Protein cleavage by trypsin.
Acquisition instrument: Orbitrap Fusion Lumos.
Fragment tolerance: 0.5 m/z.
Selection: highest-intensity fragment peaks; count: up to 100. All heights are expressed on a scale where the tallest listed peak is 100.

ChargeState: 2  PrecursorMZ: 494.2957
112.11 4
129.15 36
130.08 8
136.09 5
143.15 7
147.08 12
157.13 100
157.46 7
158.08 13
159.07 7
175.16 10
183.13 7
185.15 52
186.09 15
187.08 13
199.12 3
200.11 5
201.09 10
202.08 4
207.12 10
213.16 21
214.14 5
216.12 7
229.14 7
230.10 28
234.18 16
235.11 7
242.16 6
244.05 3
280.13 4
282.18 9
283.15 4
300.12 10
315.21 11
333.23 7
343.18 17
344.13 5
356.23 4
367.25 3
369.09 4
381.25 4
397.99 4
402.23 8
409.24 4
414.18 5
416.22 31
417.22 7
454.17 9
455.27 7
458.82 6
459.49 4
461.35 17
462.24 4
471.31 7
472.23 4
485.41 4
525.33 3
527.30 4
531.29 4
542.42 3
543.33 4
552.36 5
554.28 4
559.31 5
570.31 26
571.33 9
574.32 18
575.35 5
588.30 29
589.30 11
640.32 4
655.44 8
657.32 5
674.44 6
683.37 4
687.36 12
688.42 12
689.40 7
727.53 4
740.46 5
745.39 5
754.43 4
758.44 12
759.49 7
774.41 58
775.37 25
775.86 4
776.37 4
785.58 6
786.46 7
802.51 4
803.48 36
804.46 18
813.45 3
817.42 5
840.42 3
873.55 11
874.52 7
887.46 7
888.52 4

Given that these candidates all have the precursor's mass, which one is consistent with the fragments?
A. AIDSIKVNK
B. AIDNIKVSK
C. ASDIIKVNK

Choice B, AIDNIKVSK. The matched b and y ions number 8 for A, 15 for B and 4 for C.

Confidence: almost certain
Fragment annotation: [(129.15, "y1-H2O"), (147.08, "y1"), (157.13, "a2"), (185.15, "b2"), (216.12, "y2-H2O"), (234.18, "y2"), (282.18, "b3-H2O"), (300.12, "b3"), (315.21, "y3-H2O"), (333.23, "y3"), (414.18, "b4"), (461.35, "y4"), (462.24, "y4 isotope"), (527.30, "b5"), (574.32, "y5"), (575.35, "y5 isotope"), (655.44, "b6"), (688.42, "y6"), (689.40, "y6 isotope"), (754.43, "b7"), (786.46, "y7-NH3"), (803.48, "y7"), (804.46, "y7 isotope")]